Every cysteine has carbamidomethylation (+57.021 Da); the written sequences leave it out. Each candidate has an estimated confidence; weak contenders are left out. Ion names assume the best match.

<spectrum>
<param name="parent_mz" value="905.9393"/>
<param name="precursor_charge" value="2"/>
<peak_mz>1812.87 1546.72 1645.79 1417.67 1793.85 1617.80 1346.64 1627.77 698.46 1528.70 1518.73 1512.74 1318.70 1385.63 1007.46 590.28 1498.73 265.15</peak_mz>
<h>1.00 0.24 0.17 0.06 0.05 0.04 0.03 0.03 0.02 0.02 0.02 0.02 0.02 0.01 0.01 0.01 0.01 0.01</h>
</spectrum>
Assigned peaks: 265.15 y2 +VF; 1007.46 y8; 590.28 b5; 1346.64 b10; 1417.67 b11 +A; 1546.72 b12 +E; 1645.79 b13 +V; 1528.70 b12-H2O; 1627.77 b13-H2O; 1518.73 a12; 1617.80 a13
Peptide: FLEEAK[hydroxyisobutyryl]NHYQAEVF
Probability correct: 40%
Neutral mass: 1809.864 Da

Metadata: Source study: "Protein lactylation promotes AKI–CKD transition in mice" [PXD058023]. Source species: Mus musculus. Proteins were cut into peptides with trypsin. Which instrument? timsTOF Pro. Note that fragments of known charge are reported as if singly charged.